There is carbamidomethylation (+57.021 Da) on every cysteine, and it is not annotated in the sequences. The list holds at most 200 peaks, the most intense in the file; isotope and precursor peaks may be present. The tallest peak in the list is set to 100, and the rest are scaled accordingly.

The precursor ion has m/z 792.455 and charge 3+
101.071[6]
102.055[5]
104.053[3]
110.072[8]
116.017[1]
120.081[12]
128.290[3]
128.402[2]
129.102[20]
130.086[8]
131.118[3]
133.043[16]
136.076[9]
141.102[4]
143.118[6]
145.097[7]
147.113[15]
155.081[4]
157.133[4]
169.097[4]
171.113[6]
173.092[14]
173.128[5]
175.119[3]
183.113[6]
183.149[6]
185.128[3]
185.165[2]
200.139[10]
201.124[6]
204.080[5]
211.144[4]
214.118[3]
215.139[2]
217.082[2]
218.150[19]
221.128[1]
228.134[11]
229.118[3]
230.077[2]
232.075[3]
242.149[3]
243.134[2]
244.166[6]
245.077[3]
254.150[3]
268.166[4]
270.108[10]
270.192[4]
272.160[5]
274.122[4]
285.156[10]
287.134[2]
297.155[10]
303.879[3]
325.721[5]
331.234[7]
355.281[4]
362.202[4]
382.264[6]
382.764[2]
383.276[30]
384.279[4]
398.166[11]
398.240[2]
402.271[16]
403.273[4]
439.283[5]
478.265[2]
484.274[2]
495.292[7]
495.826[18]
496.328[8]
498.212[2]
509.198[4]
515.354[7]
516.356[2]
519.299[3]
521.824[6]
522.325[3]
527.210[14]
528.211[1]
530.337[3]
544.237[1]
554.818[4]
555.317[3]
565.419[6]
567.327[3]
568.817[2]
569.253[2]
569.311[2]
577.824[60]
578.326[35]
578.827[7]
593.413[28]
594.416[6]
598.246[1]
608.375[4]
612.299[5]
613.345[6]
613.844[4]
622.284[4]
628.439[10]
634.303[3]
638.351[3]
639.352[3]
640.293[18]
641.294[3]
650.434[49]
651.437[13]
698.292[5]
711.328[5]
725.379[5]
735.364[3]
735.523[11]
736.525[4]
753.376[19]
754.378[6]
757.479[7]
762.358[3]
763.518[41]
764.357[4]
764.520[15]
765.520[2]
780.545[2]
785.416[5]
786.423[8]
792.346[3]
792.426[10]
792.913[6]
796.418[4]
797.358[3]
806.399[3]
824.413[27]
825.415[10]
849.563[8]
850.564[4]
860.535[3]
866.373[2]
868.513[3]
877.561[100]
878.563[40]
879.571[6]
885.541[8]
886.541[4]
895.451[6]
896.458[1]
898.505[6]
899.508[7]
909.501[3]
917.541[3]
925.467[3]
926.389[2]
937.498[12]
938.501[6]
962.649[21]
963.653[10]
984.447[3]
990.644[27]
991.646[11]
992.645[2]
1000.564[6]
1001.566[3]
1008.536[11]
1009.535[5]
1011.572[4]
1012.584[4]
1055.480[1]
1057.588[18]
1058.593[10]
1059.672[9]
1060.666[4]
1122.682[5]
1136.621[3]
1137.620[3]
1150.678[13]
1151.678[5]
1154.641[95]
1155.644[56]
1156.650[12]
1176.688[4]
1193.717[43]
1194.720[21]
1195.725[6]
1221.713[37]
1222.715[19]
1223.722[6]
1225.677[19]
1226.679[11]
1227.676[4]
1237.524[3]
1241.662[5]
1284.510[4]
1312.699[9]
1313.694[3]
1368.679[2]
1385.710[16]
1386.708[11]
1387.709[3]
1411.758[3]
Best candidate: RLLPIGLNICAPGDQELIALAK
Conf.: almost certain, 99%
PTMs: only the fixed ones | Molecular formula: C106H183N29O30S | Backbone bonds with an ion: 19 of 21 | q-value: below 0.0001 | Protein match: Ryanodine receptor 2 (RYR2, Q92736) | Protein positions: 3472-3493 | Protein's organism: Homo sapiens | Residues whose order the peaks leave open: R1-L2, P4-I5
Explained peaks: 147.113 y(1), 218.150 y(2), 331.234 y(3), 402.271 y(4), 515.354 y(5), 628.439 y(6), 757.479 y(7), 885.541 y(8), 1000.564 y(9), 1057.588 y(10), 1154.641 y(11), 577.824 y(11)^2, 1225.677 y(12), 613.345 y(12)^2, 1385.710 y(13), 270.192 b(2), 383.276 b(3), 593.413 b(5), 650.434 b(6), 325.721 b(6)^2, 763.518 b(7), 382.264 b(7)^2, 877.561 b(8), 439.283 b(8)^2, 990.644 b(9), 495.826 b(9)^2, 1150.678 b(10), 1221.713 b(11), 129.102 y(1)-H2O, 130.086 y(1)-NH3, 200.139 y(2)-H2O, 201.124 y(2)-NH3, 868.513 y(8)-NH3, 1136.621 y(11)-H2O, 568.817 y(11)-H2O^2, 569.311 y(11)-NH3^2, 1368.679 y(13)-NH3, 860.535 b(8)-NH3, 567.327 b(10)-NH3^2, 355.281 a(3), 565.419 a(5), 735.523 a(7), 849.563 a(8), 962.649 a(9), 1122.682 a(10), 1193.717 a(11), 141.102 int AP-CO, 143.118 int IG-CO, 155.081 int PG, 157.133 int IA-CO, 169.097 int AP, 171.113 int IG, 183.149 int LP-CO, 185.128 int IA, 204.080 int CA-CO, 211.144 int LP, 215.139 int EL-CO, 228.134 int LN, 232.075 int CA, 243.134 int EL, 268.166 int PIG, 270.108 int PGD, 274.122 int IC, 285.156 int GLN, 398.166 int PGDQ, 398.240 int IGLN, 484.274 int QELI, 495.292 int PIGLN, 527.210 int PGDQE, 608.375 int PIGLNI, 640.293 int PGDQEL, 101.071 Imm-Q, 102.055 Imm-E, 133.043 Imm-C(cam), 382.764 b(7)^2 M+1, 384.279 b(3) M+1, 403.273 y(4) M+1, 496.328 b(9)^2 M+1, 516.356 y(5) M+1, 528.211 int PGDQE M+1, 578.326 y(11)^2 M+1, 578.827 y(11)^2 M+2, 594.416 b(5) M+1, 613.844 y(12)^2 M+1, 641.294 int PGDQEL M+1, 651.437 b(6) M+1, 736.525 a(7) M+1, 764.520 b(7) M+1, 765.520 b(7) M+2, 850.564 a(8) M+1, 878.563 b(8) M+1, 879.571 b(8) M+2, 886.541 y(8) M+1, 963.653 a(9) M+1, 991.646 b(9) M+1, 992.645 b(9) M+2, 1001.566 y(9) M+1, 1058.593 y(10) M+1, 1137.620 y(11)-H2O M+1, 1151.678 b(10) M+1, 1155.644 y(11) M+1, 1156.650 y(11) M+2, 1194.720 a(11) M+1, 1195.725 a(11) M+2, 1222.715 b(11) M+1, 1223.722 b(11) M+2, 1226.679 y(12) M+1, 1227.676 y(12) M+2, 1386.708 y(13) M+1, 1387.709 y(13) M+2

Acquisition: The sample was taken from Homo sapiens. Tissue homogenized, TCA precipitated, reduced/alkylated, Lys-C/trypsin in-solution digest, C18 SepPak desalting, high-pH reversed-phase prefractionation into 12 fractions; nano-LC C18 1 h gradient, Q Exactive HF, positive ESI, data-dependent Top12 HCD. Sample details: material: right atrium biopsy; clinical group: mitral valve regurgitation; fraction: 5. Enzyme used for proteolysis: trypsin. Dissociation method: HCD.